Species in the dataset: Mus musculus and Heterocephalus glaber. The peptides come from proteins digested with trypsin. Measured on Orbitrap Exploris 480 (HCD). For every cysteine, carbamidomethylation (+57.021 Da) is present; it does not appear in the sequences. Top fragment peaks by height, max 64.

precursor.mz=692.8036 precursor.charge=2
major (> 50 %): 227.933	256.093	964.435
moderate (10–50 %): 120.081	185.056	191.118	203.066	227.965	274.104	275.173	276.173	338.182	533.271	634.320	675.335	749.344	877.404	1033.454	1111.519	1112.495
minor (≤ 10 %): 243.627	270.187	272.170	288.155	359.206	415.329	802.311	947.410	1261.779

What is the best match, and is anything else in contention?
DSAFSQDTSSSPR [99%]

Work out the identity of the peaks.
120.081: F immonium, 185.056: b_2-H2O, 203.066: b_2, 256.093: b_3-H2O, 272.170: y_2, 274.104: b_3, 359.206: y_3, 533.271: y_5, 634.320: y_6, 749.344: y_7, 877.404: y_8, 947.410: y_9-NH3, 964.435: y_9, 1111.519: y_10

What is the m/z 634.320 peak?
The signal at m/z 634.320 is annotated y_6: the last 6 residues (TSSSPR), charge 1+.